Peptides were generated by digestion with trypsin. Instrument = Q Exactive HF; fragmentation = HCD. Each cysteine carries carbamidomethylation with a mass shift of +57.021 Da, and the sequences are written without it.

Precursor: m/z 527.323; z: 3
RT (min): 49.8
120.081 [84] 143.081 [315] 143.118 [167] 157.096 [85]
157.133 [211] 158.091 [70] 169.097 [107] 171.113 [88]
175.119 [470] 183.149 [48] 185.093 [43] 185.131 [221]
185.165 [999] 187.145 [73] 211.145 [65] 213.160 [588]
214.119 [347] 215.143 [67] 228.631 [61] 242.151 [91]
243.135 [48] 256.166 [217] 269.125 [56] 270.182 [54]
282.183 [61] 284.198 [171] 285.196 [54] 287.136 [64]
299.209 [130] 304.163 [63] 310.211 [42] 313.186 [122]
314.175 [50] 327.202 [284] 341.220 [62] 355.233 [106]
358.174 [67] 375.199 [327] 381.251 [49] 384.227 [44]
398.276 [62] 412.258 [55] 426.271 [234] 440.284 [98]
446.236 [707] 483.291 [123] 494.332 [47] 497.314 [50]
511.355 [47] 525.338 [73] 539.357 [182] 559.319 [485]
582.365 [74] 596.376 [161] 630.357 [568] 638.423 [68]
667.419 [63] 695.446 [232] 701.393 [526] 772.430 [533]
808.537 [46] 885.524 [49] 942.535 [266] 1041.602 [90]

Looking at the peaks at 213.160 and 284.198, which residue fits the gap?
gap=71.038; residue=alanine (A); residue mass=71.037

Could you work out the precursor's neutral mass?
The calculation (m/z − 1.00728) × 3 returns 1578.947 Da.

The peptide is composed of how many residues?
17 residues.

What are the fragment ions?
y1 +R = 175.12 | y2 +E = 304.16 | y3 +A = 375.20 | y4 +A = 446.24 | y5 +L = 559.32 | y6 +A = 630.36 | y7 +A = 701.39 | y8 +A = 772.43 | y10 +GI = 942.54 | y11 +V = 1041.60 | b2 +VL = 213.16 | b3 +A = 284.20 | b4 +A = 355.23 | b5 +A = 426.27 | b6 +L = 539.36 | b7 +V = 638.42 | b8 +G = 695.45 | y1-NH3 = 158.09 | y2-NH3 = 287.14 | y3-NH3 = 358.17 | a2 = 185.17 | a5 = 398.28 | internal AA = 143.08 | internal GI-CO = 143.12 | internal VG = 157.10 | internal GI = 171.11 | internal AAA = 214.12 | internal GIA = 242.15 | internal LAA = 256.17 | internal LVG = 270.18 | internal GIAA = 313.19 | internal LAAA = 327.20 | internal ALVG = 341.22

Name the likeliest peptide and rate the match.
VLAAALVGIAAALAAER [very high, 99%]